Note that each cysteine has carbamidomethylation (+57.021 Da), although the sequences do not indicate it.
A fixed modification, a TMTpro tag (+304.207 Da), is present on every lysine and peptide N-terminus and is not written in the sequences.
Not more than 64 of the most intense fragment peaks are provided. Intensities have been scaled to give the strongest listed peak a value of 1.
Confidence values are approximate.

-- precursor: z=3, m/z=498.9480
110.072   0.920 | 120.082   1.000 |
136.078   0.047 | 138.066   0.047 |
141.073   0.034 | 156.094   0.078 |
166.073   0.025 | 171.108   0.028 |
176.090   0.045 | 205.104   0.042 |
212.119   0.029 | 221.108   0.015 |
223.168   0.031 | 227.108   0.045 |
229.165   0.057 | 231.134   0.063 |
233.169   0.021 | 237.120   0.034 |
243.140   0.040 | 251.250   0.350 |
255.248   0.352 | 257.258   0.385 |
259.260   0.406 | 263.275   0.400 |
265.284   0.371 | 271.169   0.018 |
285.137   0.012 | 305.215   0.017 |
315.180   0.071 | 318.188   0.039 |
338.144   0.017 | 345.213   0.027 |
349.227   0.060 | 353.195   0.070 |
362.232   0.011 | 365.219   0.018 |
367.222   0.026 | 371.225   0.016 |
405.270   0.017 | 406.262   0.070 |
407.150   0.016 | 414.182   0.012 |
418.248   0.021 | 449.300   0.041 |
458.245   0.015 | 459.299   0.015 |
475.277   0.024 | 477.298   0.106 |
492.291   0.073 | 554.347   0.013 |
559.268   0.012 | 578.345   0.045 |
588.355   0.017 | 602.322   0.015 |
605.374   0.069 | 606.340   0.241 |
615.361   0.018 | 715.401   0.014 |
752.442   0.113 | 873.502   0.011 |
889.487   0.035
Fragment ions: 492.291 y4, 605.374 y5 +L, 752.442 y6 +F, 406.262 b1 +T, 477.298 b2 +A, 606.340 b3 +E, 418.248 y3-NH3, 449.300 a2, 578.345 a3, 338.144 int. AEH, 110.072 imm H, 120.082 imm F, 305.215 tag ion
Ranking: {"TAEHFLGFLR": 0.98}
Calculated mass: 1493.8315 Da; Bond coverage: 6 of 9; Neutral mass: 1493.822 Da; Stretches of unproven order: G7-R10

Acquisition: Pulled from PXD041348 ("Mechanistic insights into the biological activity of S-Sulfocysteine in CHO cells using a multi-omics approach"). organism=Cricetulus griseus. Proteins were proteolysed with trypsin. Instrument = timsTOF Pro.